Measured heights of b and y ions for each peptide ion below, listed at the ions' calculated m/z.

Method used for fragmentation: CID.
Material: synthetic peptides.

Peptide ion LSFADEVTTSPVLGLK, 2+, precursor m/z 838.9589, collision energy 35
[317.218,500] "y3"
[419.229,300] "b4"
[430.302,700] "y4"
[534.256,500] "b5"
[626.424,4099] "y6"
[629.848,100] "y12++"
[663.298,700] "b6"
[713.456,5297] "y7"
[738.901,1000] "y14++"
[762.367,2199] "b7"
[782.417,100] "y15++"
[814.503,3701] "y8"
[863.415,600] "b8"
[915.551,9999] "y9"
[964.462,900] "b9"
[1014.619,3501] "y10"
[1051.494,800] "b10"
[1143.662,1400] "y11"
[1247.615,400] "b12"
[1258.689,1600] "y12"
[1329.726,600] "y13"
[1360.699,600] "b13"
[1417.721,100] "b14"
[1530.805,500] "b15"

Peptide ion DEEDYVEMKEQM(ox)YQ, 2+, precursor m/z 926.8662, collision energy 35
[310.140,1500] "y2"
[374.119,500] "b3"
[457.175,1500] "y3"
[487.210,100] "y7++"
[489.146,1400] "b4"
[551.731,200] "y8++"
[570.232,500] "b9++"
[585.234,800] "y4"
[601.265,600] "y9++"
[652.210,2300] "b5"
[682.797,400] "y10++"
[698.782,500] "b11++"
[714.276,1100] "y5"
[740.310,200] "y11++"
[751.278,4699] "b6"
[772.300,2900] "b12++"
[804.831,1100] "y12++"
[842.371,7597] "y6"
[853.832,4199] "b13++"
[869.353,500] "y13++"
[880.321,4099] "b7"
[973.412,6000] "y7"
[1011.361,4699] "b8"
[1102.454,9999] "y8"
[1139.456,1200] "b9"
[1201.523,4399] "y9"
[1268.499,1899] "b10"
[1364.586,1100] "y10"
[1396.557,3100] "b11"
[1479.613,500] "y11"
[1543.593,4799] "b12"
[1706.656,1700] "b13"

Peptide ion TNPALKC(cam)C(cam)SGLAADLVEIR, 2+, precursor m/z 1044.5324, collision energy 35
[384.188,430] "b4"
[417.246,430] "y3"
[497.272,645] "b5"
[500.295,215] "y9++"
[516.314,323] "y4"
[545.244,107] "b10++"
[601.786,107] "b11++"
[625.367,323] "b6"
[629.398,2151] "y5"
[652.337,215] "y12++"
[672.824,107] "b13++"
[730.337,645] "b14++"
[732.353,215] "y13++"
[744.425,1075] "y6"
[785.397,752] "b7"
[786.879,323] "b15++"
[796.400,1183] "y14++"
[815.462,1505] "y7"
[836.413,323] "b16++"
[852.942,1398] "y15++"
[886.499,3547] "y8"
[888.461,752] "y16++"
[900.935,430] "b17++"
[936.987,9999] "y17++"
[945.428,538] "b8"
[957.477,1827] "b18++"
[994.009,1183] "y18++"
[999.583,3117] "y9"
[1032.460,1183] "b9"
[1056.605,1290] "y10"
[1089.482,215] "b10"
[1143.637,1612] "y11"
[1202.566,538] "b11"
[1273.603,752] "b12"
[1303.667,1720] "y12"
[1344.640,430] "b13"
[1459.667,1505] "b14"
[1463.698,5698] "y13"
[1572.751,215] "b15"
[1591.793,2258] "y14"
[1671.819,645] "b16"
[1704.877,860] "y15"
[1775.914,215] "y16"
[1800.862,645] "b17"
[1872.967,215] "y17"
[1913.946,430] "b18"

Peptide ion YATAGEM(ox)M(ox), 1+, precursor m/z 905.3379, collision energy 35
[313.089,3401] "y2"
[442.131,200] "y3"
[464.214,200] "b5"
[499.153,5497] "y4"
[570.190,3100] "y5"
[593.257,1800] "b6"
[671.237,9999] "y6"
[740.292,2900] "b7"
[742.275,100] "y7"

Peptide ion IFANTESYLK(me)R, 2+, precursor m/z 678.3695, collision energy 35
[261.160,1500] "b2"
[317.230,600] "y2"
[332.197,600] "b3"
[340.708,200] "y5++"
[405.229,200] "y6++"
[430.314,700] "y3"
[446.240,1600] "b4"
[455.753,500] "y7++"
[512.775,2700] "y8++"
[547.287,700] "b5"
[548.293,8798] "y9++"
[591.314,500] "b10++"
[593.377,1200] "y4"
[621.828,9999] "y10++"
[680.409,200] "y5"
[809.452,3701] "y6"
[910.499,3200] "y7"
[926.425,300] "b8"
[1024.542,2500] "y8"
[1039.510,400] "b9"
[1095.579,5800] "y9"
[1181.620,100] "b10"
[1242.648,400] "y10"

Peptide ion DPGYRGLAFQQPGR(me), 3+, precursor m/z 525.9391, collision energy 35
[172.108,300] "y3++"
[189.135,300] "y1"
[213.087,300] "b2"
[236.137,100] "y4++"
[246.156,300] "y2"
[270.108,200] "b3"
[300.167,800] "y5++"
[343.209,8300] "y3"
[373.701,1999] "y6++"
[380.193,1100] "b7++"
[409.219,700] "y7++"
[415.711,2400] "b8++"
[433.172,400] "b4"
[471.267,5600] "y4"
[489.246,6201] "b9++"
[494.272,600] "y9++"
[553.275,7299] "b10++"
[572.323,800] "y10++"
[589.273,400] "b5"
[599.326,2900] "y5"
[617.304,9999] "b11++"
[646.294,200] "b6"
[653.854,500] "y11++"
[665.831,200] "b12++"
[682.365,2400] "y12++"
[694.341,100] "b13++"
[730.891,100] "y13++"
[746.394,900] "y6"
[759.378,1100] "b7"
[817.432,500] "y7"
[830.416,2500] "b8"
[977.484,1100] "b9"
[1105.542,400] "b10"
[1233.601,100] "b11"

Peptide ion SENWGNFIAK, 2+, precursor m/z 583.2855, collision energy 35
[217.082,1999] "b2"
[218.150,1100] "y2"
[331.125,1999] "b3"
[475.248,5898] "y8++"
[478.302,900] "y4"
[517.204,2900] "b4"
[539.769,200] "y9++"
[574.226,1400] "b5"
[592.345,800] "y5"
[649.367,9999] "y6"
[688.269,300] "b6"
[835.337,4299] "b7"
[948.421,600] "b8"
[949.489,6298] "y8"
[1019.458,700] "b9"

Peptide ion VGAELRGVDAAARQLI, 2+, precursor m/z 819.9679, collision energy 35
[357.177,100] "b4"
[470.261,600] "b5"
[529.346,200] "y4"
[585.341,400] "y11++"
[600.383,300] "y5"
[626.362,600] "b6"
[633.849,1000] "b13++"
[641.883,3601] "y12++"
[671.420,400] "y6"
[683.383,400] "b7"
[697.879,600] "b14++"
[706.404,400] "y13++"
[742.457,9999] "y7"
[754.421,1600] "b15++"
[770.434,200] "y15++"
[782.452,500] "b8"
[857.484,600] "y8"
[897.479,9198] "b9"
[956.552,300] "y9"
[968.516,300] "b10"
[1013.574,1600] "y10"
[1039.553,600] "b11"
[1110.590,500] "b12"
[1169.675,600] "y11"
[1266.691,100] "b13"

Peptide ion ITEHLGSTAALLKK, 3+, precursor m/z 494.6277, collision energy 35
[147.113,200] "y1"
[215.139,900] "b2"
[251.192,200] "y4++"
[275.208,300] "y2"
[286.710,500] "y5++"
[322.229,300] "y6++"
[326.177,400] "b6++"
[344.182,300] "b3"
[372.753,400] "y7++"
[388.292,1000] "y3"
[416.269,300] "y8++"
[420.217,200] "b8++"
[444.779,800] "y9++"
[455.735,400] "b9++"
[481.241,600] "b4"
[501.376,1000] "y4"
[547.796,400] "b11++"
[569.851,2400] "y11++"
[572.413,1999] "y5"
[594.325,500] "b5"
[604.338,200] "b12++"
[634.372,8500] "y12++"
[643.450,1000] "y6"
[651.346,200] "b6"
[668.385,500] "b13++"
[684.896,9999] "y13++"
[738.378,200] "b7"
[744.498,200] "y7"
[831.530,100] "y8"
[839.426,200] "b8"
[888.551,500] "y9"
[910.463,300] "b9"
[981.500,400] "b10"
[1001.635,200] "y10"
[1094.584,200] "b11"
[1207.668,300] "b12"